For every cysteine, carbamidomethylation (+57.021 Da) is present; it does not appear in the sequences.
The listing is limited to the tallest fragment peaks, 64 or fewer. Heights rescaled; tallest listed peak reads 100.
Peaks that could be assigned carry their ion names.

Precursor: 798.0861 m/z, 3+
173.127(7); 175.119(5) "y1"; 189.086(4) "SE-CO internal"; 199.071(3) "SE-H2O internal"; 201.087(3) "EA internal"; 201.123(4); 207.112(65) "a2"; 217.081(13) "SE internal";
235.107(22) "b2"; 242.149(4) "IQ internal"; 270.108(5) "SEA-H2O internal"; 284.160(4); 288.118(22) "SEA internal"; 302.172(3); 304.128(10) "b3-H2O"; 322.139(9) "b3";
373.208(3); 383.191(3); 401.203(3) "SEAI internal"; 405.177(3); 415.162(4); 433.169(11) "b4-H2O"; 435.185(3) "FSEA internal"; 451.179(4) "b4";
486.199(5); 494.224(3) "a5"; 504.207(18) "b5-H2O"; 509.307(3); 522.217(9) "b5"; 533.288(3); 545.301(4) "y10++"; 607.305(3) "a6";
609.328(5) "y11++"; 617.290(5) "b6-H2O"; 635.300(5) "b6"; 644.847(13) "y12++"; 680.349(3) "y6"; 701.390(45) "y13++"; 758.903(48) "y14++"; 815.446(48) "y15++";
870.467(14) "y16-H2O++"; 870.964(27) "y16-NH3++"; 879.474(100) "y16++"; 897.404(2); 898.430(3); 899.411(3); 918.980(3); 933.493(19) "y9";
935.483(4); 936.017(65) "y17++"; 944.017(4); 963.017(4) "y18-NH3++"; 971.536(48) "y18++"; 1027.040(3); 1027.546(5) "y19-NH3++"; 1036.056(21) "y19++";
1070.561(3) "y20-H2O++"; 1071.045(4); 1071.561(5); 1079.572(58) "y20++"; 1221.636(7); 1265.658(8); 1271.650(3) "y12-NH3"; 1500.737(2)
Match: SFSEAIQIDLAQRPGVFGPFGR 0.99
Chemical formula: C109H166N30O31 | Monoisotopic mass: 2391.2335 Da | Mass error: +1.2 ppm | Share of listed intensity explained: 90% | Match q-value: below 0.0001 | Organism: Bacillus atrophaeus

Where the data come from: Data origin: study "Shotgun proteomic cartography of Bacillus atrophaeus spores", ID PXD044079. Organism: Bacillus atrophaeus ATCC 9372. Sample conditions: strain: ATCC 9372; material: spores; extract: SDS-PAGE single band, trypsin digest. Proteolysis was carried out with trypsin. Run on Q Exactive HF.